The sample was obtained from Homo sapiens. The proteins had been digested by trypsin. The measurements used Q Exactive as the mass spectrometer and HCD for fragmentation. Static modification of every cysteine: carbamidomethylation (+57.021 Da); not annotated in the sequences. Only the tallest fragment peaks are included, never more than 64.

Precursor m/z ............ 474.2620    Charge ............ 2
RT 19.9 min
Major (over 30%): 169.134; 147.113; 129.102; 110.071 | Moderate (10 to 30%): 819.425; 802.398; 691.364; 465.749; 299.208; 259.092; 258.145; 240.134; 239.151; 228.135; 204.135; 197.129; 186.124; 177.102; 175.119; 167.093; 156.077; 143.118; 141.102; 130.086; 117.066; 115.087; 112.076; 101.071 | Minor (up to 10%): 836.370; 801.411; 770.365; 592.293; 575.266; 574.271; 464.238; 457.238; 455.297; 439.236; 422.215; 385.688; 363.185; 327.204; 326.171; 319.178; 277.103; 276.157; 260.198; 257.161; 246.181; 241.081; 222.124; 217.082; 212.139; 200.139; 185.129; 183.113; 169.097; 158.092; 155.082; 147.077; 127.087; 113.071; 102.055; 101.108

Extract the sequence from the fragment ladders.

A precursor at m/z 474.2620 with charge 2+ means a neutral mass of 946.509 Da.

y-ion ladder, read starting at the C-terminus, from H2O plus a proton (19.018):
y1 147.113: +128.095 = K
y2 276.157: +129.044 = tentatively E
y3 363.185: +87.028 = S
y4 464.238: +101.053 = T
y5 592.293: +128.055 = Q
y6 691.364: +99.071 = V
y7 819.425: +128.061 = Q
From the end of the y ladder to the whole peptide (MH+): 128.09 = K

b ladder (N-terminus first), start = proton (1.007):
b2 257.161: +256.154 = a gap that may be K + Q (this step gives no order)
b? 801.411: +544.250 = a stretch of undetermined residues
Subtracting water and the last b ion from MH+: 128.10 = K

What the steps support is KQVQTS{129.044}K; they leave the rest open.

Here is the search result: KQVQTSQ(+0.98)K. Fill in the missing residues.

Q(+0.98) accounts for the 129.044 gap (calc. 129.043).
Total: 946.508 Da calculated, 946.509 Da from the precursor.

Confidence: 0.99
Labelled peaks: 101.071: Q immonium, 101.108: a1, 129.102: y1-H2O, 130.086: y1-NH3, 147.113: y1, 239.151: b2-H2O, 240.134: b2-NH3, 257.161: b2, 258.145: y2-H2O, 276.157: y2, 363.185: y3, 457.238: internal QVQT, 464.238: y4, 465.749: p-NH3^2+, 575.266: y5-NH3, 592.293: y5, 691.364: y6, 801.411: b7, 802.398: y7-NH3, 819.425: y7